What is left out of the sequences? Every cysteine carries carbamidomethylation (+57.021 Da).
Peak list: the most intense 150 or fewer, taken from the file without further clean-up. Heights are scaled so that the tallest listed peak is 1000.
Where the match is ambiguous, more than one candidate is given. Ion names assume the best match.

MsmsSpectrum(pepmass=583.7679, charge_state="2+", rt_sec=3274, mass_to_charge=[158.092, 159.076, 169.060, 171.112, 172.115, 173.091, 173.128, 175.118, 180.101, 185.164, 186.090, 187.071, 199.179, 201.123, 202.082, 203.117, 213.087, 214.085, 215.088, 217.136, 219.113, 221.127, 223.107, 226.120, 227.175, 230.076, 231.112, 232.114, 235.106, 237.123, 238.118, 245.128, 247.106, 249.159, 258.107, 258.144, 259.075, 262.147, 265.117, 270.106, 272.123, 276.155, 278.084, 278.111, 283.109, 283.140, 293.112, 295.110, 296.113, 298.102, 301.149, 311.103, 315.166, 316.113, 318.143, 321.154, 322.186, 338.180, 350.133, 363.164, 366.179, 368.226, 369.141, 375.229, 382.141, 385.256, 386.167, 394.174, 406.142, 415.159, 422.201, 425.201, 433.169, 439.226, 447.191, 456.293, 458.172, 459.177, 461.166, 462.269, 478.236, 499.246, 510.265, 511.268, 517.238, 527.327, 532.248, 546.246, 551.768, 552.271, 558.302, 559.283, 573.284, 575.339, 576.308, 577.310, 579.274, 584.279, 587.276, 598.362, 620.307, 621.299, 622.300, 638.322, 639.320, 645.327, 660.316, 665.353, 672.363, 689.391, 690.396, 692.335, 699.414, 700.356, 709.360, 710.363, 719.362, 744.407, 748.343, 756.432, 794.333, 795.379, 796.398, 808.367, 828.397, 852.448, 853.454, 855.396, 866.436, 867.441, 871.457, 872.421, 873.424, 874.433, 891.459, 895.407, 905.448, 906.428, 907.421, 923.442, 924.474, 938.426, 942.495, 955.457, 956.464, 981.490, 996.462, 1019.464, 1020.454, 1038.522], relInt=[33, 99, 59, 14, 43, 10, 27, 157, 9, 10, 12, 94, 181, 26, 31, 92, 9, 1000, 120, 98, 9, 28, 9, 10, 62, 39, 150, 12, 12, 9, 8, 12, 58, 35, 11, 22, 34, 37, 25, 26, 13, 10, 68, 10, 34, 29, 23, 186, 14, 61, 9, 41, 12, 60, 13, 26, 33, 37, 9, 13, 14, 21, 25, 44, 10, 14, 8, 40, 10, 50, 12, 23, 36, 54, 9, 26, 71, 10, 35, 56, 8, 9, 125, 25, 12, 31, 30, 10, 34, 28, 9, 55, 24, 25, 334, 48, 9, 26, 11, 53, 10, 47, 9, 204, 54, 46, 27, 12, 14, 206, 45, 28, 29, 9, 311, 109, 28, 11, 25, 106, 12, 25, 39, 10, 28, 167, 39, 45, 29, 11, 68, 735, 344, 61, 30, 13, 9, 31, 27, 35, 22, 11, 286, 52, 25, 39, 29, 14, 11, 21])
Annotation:
- 175.118: y1 +R
- 338.180: y2 +Y
- 439.226: y3 +T
- 510.265: y4 +A
- 638.322: y5 +Q
- 709.360: y6 +A
- 872.421: y7 +Y
- 1019.464: y8 +M[Oxidation]
- 295.110: b2 +FM[Oxidation]
- 458.172: b3 +Y
- 158.092: y1-17
- 321.154: y2-17
- 422.201: y3-17
- 620.307: y5-18
- 621.299: y5-17
- 692.335: y6-17
- 855.396: y7-17
- 955.457: y8-64
- 231.112: b2-64
- 394.174: b3-64
- 551.768: p-64^2+
- 283.140: int. QAT-18
- 301.149: int. QAT
- 363.164: int. YAQ
- 382.141: int. M[Oxidation]YA
- 232.114: b2-64 iso1
- 296.113: b2 iso1
- 459.177: b3 iso1
- 511.268: y4 iso1
- 552.271: p-64^2+ iso1
- 622.300: y5-17 iso1
- 639.320: y5 iso1
- 710.363: y6 iso1
- 873.424: y7 iso1
- 874.433: y7 iso2
- 956.464: y8-64 iso1
Suggested sequence: FM[Oxidation]YAQATYR
Estimated confidence: very strong
Alternative assignments: n/a
Mods: oxidation on M2
Molecular formula: C53H75N13O15S
Precursor error: -1.2 ppm
Bonds covered: 8 of 8
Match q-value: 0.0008
Measured neutral mass: 1165.521 Da
Stretches of unproven order: none

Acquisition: For digestion, trypsin was used. The spectra were recorded on Q Exactive.